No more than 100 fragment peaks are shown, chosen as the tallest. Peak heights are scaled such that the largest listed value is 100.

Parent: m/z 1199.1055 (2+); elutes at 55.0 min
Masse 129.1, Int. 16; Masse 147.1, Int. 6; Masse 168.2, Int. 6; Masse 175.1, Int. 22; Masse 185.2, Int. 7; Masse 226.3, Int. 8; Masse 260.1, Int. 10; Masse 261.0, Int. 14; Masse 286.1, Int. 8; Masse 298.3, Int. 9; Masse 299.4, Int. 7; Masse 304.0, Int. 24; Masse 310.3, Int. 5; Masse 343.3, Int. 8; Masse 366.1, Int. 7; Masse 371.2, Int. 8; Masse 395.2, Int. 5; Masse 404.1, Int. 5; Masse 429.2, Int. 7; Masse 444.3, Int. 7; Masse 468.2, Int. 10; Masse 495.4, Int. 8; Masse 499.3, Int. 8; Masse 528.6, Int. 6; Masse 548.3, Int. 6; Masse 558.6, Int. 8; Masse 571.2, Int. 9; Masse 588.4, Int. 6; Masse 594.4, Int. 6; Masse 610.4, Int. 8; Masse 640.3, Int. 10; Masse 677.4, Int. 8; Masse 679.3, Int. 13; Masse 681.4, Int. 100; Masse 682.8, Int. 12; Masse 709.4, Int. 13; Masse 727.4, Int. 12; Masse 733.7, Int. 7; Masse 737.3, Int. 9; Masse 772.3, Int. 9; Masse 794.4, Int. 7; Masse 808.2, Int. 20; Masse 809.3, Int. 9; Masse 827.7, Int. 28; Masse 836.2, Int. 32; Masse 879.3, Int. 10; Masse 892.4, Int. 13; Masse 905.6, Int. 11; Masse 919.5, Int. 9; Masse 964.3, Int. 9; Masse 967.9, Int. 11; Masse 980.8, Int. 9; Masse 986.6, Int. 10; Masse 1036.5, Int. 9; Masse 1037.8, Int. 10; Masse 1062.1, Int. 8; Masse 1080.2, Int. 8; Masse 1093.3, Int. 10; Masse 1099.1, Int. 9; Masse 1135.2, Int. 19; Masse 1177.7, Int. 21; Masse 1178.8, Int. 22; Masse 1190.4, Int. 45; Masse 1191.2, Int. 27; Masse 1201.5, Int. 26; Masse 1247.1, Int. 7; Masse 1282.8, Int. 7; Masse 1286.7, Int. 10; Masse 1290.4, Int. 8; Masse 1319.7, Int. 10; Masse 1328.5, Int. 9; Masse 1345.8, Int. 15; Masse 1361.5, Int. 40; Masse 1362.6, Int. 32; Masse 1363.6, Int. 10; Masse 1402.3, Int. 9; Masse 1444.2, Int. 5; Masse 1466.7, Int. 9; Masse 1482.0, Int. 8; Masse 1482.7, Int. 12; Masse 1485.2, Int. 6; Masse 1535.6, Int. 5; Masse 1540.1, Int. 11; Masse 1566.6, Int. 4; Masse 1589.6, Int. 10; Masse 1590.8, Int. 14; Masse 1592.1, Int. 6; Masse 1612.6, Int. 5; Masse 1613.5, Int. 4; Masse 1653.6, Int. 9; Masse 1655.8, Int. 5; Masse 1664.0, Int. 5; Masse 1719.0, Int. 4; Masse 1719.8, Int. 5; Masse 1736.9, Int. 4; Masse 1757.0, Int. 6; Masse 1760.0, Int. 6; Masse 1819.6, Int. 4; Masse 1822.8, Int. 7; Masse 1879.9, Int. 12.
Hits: {"LLAVAATSPPDAPNRDEVFEER": "good"}
Modified residues: none
Molecular formula: C104H165N29O36
Calculated mass: 2396.1972 Da
Precursor error: -0.3 ppm
Intensity explained: 39%
Bonds covered: 10 of 21
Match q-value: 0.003
Protein's organism: Xenopus laevis
Neutral mass: 2396.196 Da
Order taken from the database: L1-A3, V4-A5, A6-T7, P9-D11, P13-D16, V18-E20
Assignments:
y1+ 175.1
y2-H2O+ 286.1
b3+ 298.3
y2+ 304.0
b5+ 468.2
b7+ 640.3
y5+ 679.3
y11++ 681.4
b8-H2O+ 709.4
b8+ 727.4
y6+ 808.2
y6+ isotope 809.3
y14++ 836.2
y15++ 879.3
b11+ 1036.5
prec-H2O++ 1190.4
y10+ 1290.4
y11+ 1361.5
y11+ isotope 1362.6
b16+ 1589.6
y14-NH3+ 1653.6
b17+ 1719.0
b17+ isotope 1719.8

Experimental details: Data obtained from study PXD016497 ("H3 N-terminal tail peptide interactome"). The biological source of the sample is Xenopus laevis. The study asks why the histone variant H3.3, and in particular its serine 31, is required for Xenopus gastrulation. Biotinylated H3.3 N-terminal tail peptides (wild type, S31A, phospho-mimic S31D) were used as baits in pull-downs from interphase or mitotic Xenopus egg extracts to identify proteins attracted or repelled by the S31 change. Sample conditions: material: egg extract; extract: biotinylated H3.3 N-terminal tail peptide pull-down, streptavidin beads. Cleavage enzyme: trypsin. Fragmentation by HCD; spectra measured on Orbitrap Fusion. Fragment tolerance: 0.5 m/z.